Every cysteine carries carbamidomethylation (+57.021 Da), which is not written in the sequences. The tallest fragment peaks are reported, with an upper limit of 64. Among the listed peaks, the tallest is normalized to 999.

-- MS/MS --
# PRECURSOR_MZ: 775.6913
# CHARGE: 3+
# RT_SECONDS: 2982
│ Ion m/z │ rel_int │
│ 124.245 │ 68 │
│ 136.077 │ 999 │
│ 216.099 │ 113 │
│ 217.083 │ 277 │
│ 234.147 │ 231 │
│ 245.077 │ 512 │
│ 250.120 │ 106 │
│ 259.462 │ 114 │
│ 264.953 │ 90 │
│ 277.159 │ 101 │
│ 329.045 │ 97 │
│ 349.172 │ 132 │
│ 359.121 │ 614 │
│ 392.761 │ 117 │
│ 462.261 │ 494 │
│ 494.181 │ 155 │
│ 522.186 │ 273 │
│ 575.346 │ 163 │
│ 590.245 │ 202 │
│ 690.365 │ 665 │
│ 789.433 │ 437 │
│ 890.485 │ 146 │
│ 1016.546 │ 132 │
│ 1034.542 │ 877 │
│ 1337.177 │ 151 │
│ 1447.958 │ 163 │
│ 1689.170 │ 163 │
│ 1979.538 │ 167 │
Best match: DENYLYDTNYGSTVDLLDSK (confidence 99%)
Mods: none; Formula: C101H149N23O40; Precursor error: +8.1 ppm; Matched intensity: 76%; Organism: Homo sapiens; Order not fixed by the main ion series: D1-E2, L5-Y10, G11-S12, S19-K20
Labelled peaks:
136.077  imm. Y
216.099  internal-TN
217.083  a2
234.147  y2
245.077  b2
349.172  y3
359.121  b3
462.261  y4
522.186  b4
575.346  y5
690.365  y6
789.433  y7
890.485  y8
1034.542  y10

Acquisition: Source species: Homo sapiens. The sample was digested using trypsin. The technique used to fragment the peptides was HCD.